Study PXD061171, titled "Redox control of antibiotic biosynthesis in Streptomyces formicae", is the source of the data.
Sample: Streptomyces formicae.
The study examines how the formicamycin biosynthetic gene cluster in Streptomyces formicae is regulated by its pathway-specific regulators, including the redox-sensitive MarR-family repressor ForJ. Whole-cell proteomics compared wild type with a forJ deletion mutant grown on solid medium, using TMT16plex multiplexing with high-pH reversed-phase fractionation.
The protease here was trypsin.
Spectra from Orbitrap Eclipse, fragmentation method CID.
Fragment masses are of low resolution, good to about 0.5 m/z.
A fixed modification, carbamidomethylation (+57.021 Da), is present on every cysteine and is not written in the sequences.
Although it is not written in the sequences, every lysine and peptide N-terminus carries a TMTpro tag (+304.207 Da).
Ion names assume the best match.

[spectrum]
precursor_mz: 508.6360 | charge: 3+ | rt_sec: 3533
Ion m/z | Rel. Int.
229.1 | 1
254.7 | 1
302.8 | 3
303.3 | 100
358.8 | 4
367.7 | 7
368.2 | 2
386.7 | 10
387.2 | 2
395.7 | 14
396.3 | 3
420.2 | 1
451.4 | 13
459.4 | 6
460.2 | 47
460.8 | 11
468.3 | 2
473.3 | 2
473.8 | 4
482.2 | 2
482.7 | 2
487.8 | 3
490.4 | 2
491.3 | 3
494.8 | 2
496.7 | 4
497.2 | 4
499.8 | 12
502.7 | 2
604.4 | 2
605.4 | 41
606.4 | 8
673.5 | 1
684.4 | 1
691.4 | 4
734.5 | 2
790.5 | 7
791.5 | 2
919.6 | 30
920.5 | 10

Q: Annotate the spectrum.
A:
y3++	303.3
y4-H2O++	358.8
y4++	367.7
b5-H2O++	386.7
b5++	395.7
b1+	420.2
y1+	451.4
b6++	460.2
y2-H2O+	490.4
y2-NH3+	491.3
b7-H2O++	499.8
parent-H2O+++	502.7
y3+	605.4
y3+ iso1	606.4
b4+	691.4
y4+	734.5
b5+	790.5
b5+ iso1	791.5
b6+	919.6
b6+ iso1	920.5

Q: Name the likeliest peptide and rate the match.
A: DLGTVEPGK
Estimated confidence: near certain, 99%